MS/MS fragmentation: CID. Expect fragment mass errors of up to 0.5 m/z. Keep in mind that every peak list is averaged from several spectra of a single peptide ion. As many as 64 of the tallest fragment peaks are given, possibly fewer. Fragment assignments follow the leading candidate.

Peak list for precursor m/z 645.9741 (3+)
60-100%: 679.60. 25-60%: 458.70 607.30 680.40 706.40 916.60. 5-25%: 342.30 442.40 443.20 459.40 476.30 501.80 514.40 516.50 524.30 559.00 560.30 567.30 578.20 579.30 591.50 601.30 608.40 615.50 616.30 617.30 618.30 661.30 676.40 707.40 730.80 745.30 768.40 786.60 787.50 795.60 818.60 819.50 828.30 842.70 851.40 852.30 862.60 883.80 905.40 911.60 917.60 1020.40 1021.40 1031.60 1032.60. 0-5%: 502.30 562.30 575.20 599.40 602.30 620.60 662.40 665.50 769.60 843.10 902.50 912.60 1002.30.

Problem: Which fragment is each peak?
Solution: y(4)+ = 476.30, y(5)+ +M = 607.30, y(6)+ +V = 706.40, y(7)+ +I = 819.50, y(8)+ +P = 916.60, y(8)++ = 458.70, y(9)+ +D = 1031.60, y(9)++ = 516.50, y(12)++ +TPE = 679.60, y(13)++ +M = 745.30, y(15)++ +PD = 851.40, b(5)+ = 578.20, b(8)+ +TPE = 905.40, b(9)+ +D = 1020.40, b(13)++ = 730.80, b(14)++ +E = 795.60, b(5)-H2O+ = 560.30, b(6)-H2O+ = 661.30, b(5)+ isotope = 579.30, y(5)+ isotope = 608.40, b(6)-H2O+ isotope = 662.40, y(6)+ isotope = 707.40, y(8)+ isotope = 917.60, b(9)+ isotope = 1021.40, y(9)+ isotope = 1032.60

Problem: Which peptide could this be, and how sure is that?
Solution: FSPDMTPEDPIVMESIK
Certainty: 99%